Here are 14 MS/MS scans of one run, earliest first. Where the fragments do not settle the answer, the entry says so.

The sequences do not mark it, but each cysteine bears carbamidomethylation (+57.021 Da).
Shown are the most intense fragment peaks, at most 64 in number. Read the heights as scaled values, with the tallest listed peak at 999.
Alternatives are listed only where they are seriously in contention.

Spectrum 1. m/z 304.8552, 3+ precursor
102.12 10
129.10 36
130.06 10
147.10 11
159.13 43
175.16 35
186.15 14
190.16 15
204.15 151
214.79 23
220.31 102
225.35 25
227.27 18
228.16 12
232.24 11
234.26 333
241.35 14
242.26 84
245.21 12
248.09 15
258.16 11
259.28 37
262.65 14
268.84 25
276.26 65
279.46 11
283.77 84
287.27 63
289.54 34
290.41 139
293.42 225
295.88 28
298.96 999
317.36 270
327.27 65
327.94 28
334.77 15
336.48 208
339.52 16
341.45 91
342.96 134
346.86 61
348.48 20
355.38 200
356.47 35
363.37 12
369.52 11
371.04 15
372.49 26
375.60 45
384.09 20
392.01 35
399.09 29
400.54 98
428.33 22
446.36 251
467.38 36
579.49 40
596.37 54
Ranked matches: {"KLPQEIGK": "99%"}
Mods: none
Mass error: -0.3 ppm
Peak identities:
ion	m/z
y2	204.15
y3	317.36
y3 2+	159.13
y4	446.36
y6 2+	336.48
b2	242.26
b4	467.38
b4 2+	234.26
b5	596.37
b6 2+	355.38
y4-H2O	428.33

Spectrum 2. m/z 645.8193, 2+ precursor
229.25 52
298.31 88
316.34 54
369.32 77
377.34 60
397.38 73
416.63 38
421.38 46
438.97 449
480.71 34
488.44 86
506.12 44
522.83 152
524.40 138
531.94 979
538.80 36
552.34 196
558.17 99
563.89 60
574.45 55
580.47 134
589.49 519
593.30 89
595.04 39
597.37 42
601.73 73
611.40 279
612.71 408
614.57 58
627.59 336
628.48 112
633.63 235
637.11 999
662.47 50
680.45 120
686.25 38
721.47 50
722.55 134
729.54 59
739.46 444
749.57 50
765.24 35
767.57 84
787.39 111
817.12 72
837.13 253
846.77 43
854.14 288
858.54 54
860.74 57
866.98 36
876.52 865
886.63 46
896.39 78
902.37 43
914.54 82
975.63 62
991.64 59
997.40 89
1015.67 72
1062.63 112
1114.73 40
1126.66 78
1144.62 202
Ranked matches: {"IDSVHQSFTEK": "99%"}
Mods: none
Mass error: -0.9 ppm
Peak identities:
ion	m/z
y3	377.34
y4	524.40
y5	611.40
y6	739.46
y7	876.52
y7 2+	438.97
y8	975.63
y8 2+	488.44
y9	1062.63
y9 2+	531.94
y10 2+	589.49
b2	229.25
b3	316.34
b5	552.34
b6	680.45
b7	767.57
b8	914.54
b9	1015.67
b10	1144.62
y5-H2O	593.30
y6-H2O	721.47
y7-H2O	858.54
y9-H2O 2+	522.83
y10-H2O 2+	580.47
b3-H2O	298.31
b4-H2O	397.38
b6-H2O	662.47
b7-H2O	749.57
b10-H2O	1126.66
parent-H2O 2+	637.11

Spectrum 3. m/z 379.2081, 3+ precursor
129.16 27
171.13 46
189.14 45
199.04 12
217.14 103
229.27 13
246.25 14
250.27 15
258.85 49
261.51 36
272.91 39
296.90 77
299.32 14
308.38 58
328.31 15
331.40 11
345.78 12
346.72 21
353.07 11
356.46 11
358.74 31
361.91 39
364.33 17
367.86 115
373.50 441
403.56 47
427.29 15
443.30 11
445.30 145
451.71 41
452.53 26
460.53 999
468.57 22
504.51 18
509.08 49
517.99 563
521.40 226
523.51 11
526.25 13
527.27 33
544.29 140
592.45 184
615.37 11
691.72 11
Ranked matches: {"TDNNVAFKVK": "99%"}
Mods: none
Mass error: -0.7 ppm
Peak identities:
ion	m/z
y4	521.40
y5	592.45
y5 2+	296.90
y7 2+	403.56
y8 2+	460.53
y9 2+	517.99
b2	217.14
b4	445.30
b5	544.29
b5 2+	272.91
b6	615.37
b6 2+	308.38
y1-H2O	129.16
b5-NH3	527.27
a2	189.14
parent-H2O 3+	373.50

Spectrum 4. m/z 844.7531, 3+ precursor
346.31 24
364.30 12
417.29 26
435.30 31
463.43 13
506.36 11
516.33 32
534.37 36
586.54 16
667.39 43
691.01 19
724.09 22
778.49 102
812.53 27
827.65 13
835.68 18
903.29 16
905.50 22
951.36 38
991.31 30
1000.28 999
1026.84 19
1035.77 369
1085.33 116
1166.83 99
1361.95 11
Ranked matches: {"VTYVAPPRPPSPVHEGSEEGSSPR": "90%"}
Mods: none
Mass error: -1.2 ppm
Peak identities:
ion	m/z
y9	905.50
y19 2+	1000.28
y19 3+	667.39
y20 2+	1035.77
y21 2+	1085.33
y21 3+	724.09
y22 2+	1166.83
y22 3+	778.49
b3	364.30
b4	463.43
b5	534.37
b13	1361.95
y19-H2O 2+	991.31
b3-H2O	346.31
b5-H2O	516.33
a4	435.30

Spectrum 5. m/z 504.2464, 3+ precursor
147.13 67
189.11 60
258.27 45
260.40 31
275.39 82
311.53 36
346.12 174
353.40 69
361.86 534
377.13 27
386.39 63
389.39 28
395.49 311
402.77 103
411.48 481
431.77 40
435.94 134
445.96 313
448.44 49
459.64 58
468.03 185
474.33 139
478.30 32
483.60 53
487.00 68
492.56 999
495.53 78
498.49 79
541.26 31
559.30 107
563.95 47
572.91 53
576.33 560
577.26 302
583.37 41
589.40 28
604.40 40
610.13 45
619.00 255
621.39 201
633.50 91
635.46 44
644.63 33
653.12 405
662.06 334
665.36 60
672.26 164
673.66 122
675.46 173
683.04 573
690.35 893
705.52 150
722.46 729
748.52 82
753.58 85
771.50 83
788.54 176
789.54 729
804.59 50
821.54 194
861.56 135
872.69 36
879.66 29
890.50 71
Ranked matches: {"STCEVLVTM[+15.9949]QAQK": "99%"}
Mods: oxidation on M9
Mass error: +0.4 ppm
Peak identities:
ion	m/z
y1	147.13
y2	275.39
y4	474.33
y5	621.39
y6	722.46
y6 2+	361.86
y7	821.54
y7 2+	411.48
y8 2+	468.03
y11 2+	662.06
b2	189.11
b4	478.30
b6	690.35
b7	789.54
b7 2+	395.49
b8	890.50
b8 2+	445.96
b10 2+	583.37
b11 2+	619.00
b12 2+	683.04
y2-NH3	258.27
y5-NH3	604.40
b5-H2O	559.30
b7-H2O	771.50
b6 2+ or y3	346.12

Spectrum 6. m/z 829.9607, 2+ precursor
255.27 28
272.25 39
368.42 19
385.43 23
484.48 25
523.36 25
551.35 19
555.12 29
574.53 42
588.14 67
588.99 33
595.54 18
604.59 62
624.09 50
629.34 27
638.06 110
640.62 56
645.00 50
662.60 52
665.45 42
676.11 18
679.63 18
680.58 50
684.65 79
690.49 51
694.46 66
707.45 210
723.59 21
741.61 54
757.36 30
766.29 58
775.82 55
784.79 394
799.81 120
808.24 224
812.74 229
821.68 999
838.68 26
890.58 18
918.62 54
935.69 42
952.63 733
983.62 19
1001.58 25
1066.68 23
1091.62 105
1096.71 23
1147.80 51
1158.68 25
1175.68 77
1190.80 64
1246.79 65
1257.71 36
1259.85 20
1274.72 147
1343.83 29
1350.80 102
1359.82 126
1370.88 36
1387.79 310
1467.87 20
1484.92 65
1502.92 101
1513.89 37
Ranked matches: {"KYCVRPNTGVVLPR": "99%"}
Mods: only the fixed ones
Mass error: -1.1 ppm
Peak identities:
ion	m/z
y2	272.25
y3	385.43
y4	484.48
y6	640.62
y7	741.61
y9	952.63
y10 2+	555.12
y11 2+	604.59
y12 2+	684.65
b4	551.35
b5	707.45
b7	918.62
b10	1175.68
b11	1274.72
b11 2+	638.06
b12	1387.79
b13	1484.92
y2-NH3	255.27
y7-H2O	723.59
y9-NH3	935.69
y10-NH3	1091.62
y11-NH3	1190.80
y12-NH3	1350.80
y13-NH3	1513.89
b5-NH3	690.49
b8-H2O	1001.58
b10-NH3	1158.68
b11-NH3	1257.71
b12-NH3	1370.88
b13-NH3	1467.87
a4	523.36
a11	1246.79
a12	1359.82

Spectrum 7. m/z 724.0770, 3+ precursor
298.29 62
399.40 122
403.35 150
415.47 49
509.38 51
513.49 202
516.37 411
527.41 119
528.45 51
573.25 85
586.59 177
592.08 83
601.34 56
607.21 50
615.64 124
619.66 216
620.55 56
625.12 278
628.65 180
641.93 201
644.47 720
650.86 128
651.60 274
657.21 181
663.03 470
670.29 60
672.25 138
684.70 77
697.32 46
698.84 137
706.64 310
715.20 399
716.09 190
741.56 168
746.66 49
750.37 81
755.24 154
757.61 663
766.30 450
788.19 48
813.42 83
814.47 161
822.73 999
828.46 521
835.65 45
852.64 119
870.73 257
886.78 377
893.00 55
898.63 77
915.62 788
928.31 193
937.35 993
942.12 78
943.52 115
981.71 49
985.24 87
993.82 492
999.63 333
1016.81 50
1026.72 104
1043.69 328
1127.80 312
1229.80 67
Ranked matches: {"ALITKLTEEKQSAIQLNNR": "99%"}
Mods: none
Mass error: -1.2 ppm
Peak identities:
ion	m/z
y3	403.35
y4	516.37
y5	644.47
y6	757.61
y8	915.62
y9	1043.69
y10 2+	586.59
y11 2+	650.86
y12 2+	715.20
y13 2+	766.30
y14 2+	822.73
y15 2+	886.78
y16 2+	937.35
y16 3+	625.12
y17 2+	993.82
b3	298.29
b4	399.40
b5	527.41
b7	741.56
b8	870.73
b9	999.63
b10	1127.80
b11 2+	628.65
b12 2+	672.25
y8-NH3	898.63
y9-H2O 2+	513.49
y11-H2O 2+	641.93
y16-H2O 2+	928.31
b5-H2O	509.38
b8-H2O	852.64
b9-H2O	981.71
b14-H2O 2+	755.24
y17 3+ or b12-H2O 2+	663.03
y7 or b15 2+	828.46
b5 13C	528.45

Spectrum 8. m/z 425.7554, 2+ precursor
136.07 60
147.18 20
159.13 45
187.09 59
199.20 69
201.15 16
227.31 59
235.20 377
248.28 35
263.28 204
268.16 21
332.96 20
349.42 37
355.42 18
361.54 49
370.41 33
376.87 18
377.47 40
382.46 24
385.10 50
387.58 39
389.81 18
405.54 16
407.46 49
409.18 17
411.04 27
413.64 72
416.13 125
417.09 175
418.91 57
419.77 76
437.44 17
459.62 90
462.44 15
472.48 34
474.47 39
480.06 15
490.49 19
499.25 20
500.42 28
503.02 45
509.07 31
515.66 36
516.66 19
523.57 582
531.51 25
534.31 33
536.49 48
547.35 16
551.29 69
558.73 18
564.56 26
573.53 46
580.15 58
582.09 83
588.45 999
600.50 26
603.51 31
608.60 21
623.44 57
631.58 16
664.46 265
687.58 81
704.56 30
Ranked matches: {"YVNILTK": "98%"}
Mods: none
Mass error: +0.3 ppm
Peak identities:
ion	m/z
y2	248.28
y3	361.54
y4	474.47
y5	588.45
y6	687.58
b2	263.28
b5	603.51
b6	704.56
b4-H2O	472.48
a2	235.20
a3	349.42
parent-H2O 2+	417.09

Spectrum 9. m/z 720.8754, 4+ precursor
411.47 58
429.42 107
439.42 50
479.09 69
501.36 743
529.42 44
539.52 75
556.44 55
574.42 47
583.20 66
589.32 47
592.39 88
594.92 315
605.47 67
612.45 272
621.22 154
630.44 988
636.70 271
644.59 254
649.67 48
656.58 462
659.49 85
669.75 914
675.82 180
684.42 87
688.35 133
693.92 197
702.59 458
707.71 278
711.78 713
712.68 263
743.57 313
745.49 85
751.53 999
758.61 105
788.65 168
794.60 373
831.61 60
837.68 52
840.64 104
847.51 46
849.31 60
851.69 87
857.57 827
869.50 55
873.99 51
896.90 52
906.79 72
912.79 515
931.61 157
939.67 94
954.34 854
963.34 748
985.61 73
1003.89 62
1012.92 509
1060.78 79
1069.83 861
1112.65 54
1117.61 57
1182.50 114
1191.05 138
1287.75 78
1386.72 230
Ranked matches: {"NGDLDKTDEEAVVKPVLTVNIEPEQK": "90%"}
Mods: none
Mass error: -1.4 ppm
Peak identities:
ion	m/z
y4	501.36
y5	630.44
y6	743.57
y7	857.57
y7 2+	429.42
y8 2+	479.09
y9 2+	529.42
b10	1117.61
b11 2+	594.92
b12	1287.75
b12 2+	644.59
b13	1386.72
b13 2+	693.92
b17 2+	912.79
b18 2+	963.34
b19 2+	1012.92
b19 3+	675.82
b20 2+	1069.83
b21 3+	751.53
b22 2+	1191.05
y5-H2O	612.45
y8-NH3	939.67
b18-H2O 2+	954.34

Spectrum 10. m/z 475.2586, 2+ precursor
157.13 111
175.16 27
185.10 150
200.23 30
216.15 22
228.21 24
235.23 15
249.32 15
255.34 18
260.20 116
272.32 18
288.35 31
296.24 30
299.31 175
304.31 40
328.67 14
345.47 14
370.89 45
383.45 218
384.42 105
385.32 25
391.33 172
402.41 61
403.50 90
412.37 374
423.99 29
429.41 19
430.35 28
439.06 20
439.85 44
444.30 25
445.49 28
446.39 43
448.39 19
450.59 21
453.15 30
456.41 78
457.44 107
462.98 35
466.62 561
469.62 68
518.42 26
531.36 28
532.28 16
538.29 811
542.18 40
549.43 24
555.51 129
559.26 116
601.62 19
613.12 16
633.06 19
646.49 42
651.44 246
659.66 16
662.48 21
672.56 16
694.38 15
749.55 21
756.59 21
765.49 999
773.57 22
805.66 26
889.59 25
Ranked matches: {"AINIFSER": "99%"}
Mods: none
Mass error: -0.2 ppm
Peak identities:
ion	m/z
y1	175.16
y2	304.31
y3	391.33
y4	538.29
y5	651.44
y6	765.49
y6 2+	383.45
y7 2+	439.85
b2	185.10
b3	299.31
b4	412.37
b6	646.49
a2 or y1-H2O	157.13
parent-H2O 2+	466.62

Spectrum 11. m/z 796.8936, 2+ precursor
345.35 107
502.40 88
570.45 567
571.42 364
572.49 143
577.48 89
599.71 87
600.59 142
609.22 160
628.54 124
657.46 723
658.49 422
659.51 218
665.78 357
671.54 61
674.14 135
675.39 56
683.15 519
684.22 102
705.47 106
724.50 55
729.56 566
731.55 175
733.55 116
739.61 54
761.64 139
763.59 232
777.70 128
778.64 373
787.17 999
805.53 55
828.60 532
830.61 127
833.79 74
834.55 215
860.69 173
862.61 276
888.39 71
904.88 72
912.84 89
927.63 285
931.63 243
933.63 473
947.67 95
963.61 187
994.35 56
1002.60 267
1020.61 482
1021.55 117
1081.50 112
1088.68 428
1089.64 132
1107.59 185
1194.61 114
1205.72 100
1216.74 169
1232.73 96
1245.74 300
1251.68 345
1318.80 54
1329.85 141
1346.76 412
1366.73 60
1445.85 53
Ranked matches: {"DLLGSCLEQSELTK": "90%"}
Mods: only the fixed ones
Mass error: -2.3 ppm
Peak identities:
ion	m/z
y5	577.48
y6	705.47
y7	834.55
y8	947.67
y9	1107.59
y10	1194.61
y11	1251.68
y12 2+	683.15
y13 2+	739.61
b8	888.39
b11	1232.73
b6-H2O	628.54

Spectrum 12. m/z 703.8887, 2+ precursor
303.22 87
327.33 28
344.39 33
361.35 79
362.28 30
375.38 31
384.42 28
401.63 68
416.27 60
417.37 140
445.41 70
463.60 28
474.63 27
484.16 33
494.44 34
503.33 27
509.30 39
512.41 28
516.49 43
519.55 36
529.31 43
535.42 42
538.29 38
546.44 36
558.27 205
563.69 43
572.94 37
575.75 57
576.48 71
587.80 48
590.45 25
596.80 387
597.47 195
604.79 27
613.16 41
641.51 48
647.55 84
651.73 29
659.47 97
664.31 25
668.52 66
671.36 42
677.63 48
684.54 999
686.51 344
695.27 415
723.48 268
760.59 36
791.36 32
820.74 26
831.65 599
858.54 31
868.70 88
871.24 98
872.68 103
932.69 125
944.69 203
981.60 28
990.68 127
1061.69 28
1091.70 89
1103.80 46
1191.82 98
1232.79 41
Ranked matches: {"TITM[+15.9949]LFPAVLER": "99%"}
Mods: oxidation on M4
Mass error: -0.8 ppm
Peak identities:
ion	m/z
y3	417.37
y4	516.49
y6	684.54
y7	831.65
y8	944.69
y9	1091.70
y9 2+	546.44
y10 2+	596.80
b5	576.48
b6	723.48
b9	990.68
b10	1103.80
b11	1232.79
b4-H2O	445.41
b5-H2O	558.27
parent-H2O 2+	695.27

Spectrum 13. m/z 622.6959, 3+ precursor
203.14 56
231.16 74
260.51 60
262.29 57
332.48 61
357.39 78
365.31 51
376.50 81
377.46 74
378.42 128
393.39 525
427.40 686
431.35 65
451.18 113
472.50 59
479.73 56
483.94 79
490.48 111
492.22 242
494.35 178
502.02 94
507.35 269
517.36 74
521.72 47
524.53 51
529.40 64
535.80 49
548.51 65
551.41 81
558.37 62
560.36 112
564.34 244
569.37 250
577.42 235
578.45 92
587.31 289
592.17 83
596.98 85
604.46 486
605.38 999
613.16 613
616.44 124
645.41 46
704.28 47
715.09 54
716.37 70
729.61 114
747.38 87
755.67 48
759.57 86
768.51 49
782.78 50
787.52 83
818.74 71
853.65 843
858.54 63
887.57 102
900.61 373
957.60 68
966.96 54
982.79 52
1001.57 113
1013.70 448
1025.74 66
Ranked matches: {"LGQDPYILIPNATLPLK": "90%"}
Mods: none
Mass error: -0.2 ppm
Peak identities:
ion	m/z
y3	357.39
y8	853.65
y8 2+	427.40
y9 2+	483.94
y11 2+	596.98
b7	787.52
b8	900.61
b8 2+	451.18
b9	1013.70
b9 2+	507.35
b11 2+	613.16
b14 2+	755.67
b5-NH3	494.35
a7	759.57

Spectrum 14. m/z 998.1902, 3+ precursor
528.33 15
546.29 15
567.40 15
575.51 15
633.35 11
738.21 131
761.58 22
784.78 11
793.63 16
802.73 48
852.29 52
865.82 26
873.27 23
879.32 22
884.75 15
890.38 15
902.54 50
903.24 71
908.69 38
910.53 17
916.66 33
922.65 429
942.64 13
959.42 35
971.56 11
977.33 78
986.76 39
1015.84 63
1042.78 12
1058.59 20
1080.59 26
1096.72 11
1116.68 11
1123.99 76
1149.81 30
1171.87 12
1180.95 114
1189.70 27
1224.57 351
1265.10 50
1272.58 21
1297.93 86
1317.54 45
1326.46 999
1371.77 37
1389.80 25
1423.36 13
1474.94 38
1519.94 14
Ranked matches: {"DLIGM[+15.9949]SNSELLTVEPLDLQFPFELKK": "50%", "DLIGM[+15.9949]SNSELITVEPLDLQFPFELKK": "50%"}
I/L variants: identical fragment masses.
Peak identities for the first candidate:
ion	m/z
y6	761.58
y7	908.69
y9	1149.81
y12	1474.94
y12 2+	738.21
y13 2+	802.73
y14 2+	852.29
y15 2+	902.54
y16 2+	959.42
y17 2+	1015.84
y19 2+	1123.99
y20 2+	1180.95
y21 2+	1224.57
y22 2+	1297.93
y23 2+	1326.46
b11	1189.70
b13	1389.80
b17 2+	922.65
b13-H2O	1371.77

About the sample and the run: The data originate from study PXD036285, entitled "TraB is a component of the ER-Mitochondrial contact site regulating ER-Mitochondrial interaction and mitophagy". Biological source: Arabidopsis thaliana. Experimental condition: material: cell suspension culture; strain: PSB-D. Protein cleavage by trypsin. The instrument in this experiment was LTQ Orbitrap Velos. The fragment scans are low resolution (about ±0.5 m/z).